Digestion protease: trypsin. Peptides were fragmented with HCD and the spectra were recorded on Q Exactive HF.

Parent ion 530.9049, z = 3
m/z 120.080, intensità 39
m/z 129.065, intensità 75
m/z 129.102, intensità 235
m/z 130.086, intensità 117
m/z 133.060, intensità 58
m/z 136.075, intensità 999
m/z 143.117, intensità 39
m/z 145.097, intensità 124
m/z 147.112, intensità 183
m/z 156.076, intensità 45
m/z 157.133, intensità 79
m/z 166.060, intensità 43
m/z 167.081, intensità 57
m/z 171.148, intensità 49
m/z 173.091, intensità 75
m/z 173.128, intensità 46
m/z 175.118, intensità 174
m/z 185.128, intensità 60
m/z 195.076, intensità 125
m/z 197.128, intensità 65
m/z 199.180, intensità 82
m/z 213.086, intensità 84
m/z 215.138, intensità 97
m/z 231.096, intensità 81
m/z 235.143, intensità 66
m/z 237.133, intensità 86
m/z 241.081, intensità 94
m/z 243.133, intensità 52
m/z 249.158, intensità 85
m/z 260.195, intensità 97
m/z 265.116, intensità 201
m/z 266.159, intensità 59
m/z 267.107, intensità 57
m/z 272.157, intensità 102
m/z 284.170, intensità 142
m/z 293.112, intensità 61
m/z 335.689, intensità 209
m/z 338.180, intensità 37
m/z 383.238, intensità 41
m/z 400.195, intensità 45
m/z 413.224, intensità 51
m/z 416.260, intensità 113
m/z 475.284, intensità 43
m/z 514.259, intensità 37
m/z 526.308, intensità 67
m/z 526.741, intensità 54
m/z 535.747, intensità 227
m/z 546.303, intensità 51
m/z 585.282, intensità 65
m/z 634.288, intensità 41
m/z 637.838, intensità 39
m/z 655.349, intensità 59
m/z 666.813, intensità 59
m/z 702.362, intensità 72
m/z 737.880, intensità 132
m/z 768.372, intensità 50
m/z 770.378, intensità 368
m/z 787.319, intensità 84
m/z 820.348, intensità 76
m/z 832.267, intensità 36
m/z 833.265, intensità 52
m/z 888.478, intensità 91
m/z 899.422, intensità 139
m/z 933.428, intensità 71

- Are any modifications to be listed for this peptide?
  None to report.

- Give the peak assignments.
  y1-18 129.102
y1-17 130.086
immonium Y 136.075
y1 147.112
a2 231.096
b2-18 241.081
y2-18 266.159
y2 284.170
y5^2 338.180
y3 383.238
internal-YVH 400.195
y8-18^2 526.741
y8^2 535.747
y4 546.303
y9^2 585.282
y10^2 666.813
b6 787.319
y7 933.428

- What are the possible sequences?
  EEYVHEEEYVHK
Confidence in the match: 0.99

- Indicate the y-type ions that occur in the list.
  y1, y2, y3, y4, y5, y7, y8, y9 and y10.

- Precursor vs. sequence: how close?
  Referenced to the computed m/z of 530.9072, the error is -4.4 ppm.

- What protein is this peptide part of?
  Titin (Ttn, A2ASS6), residues 10800 to 10811.

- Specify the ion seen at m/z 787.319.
  The signal at m/z 787.319 is annotated b6: the first 6 residues (EEYVHE), charge 1+.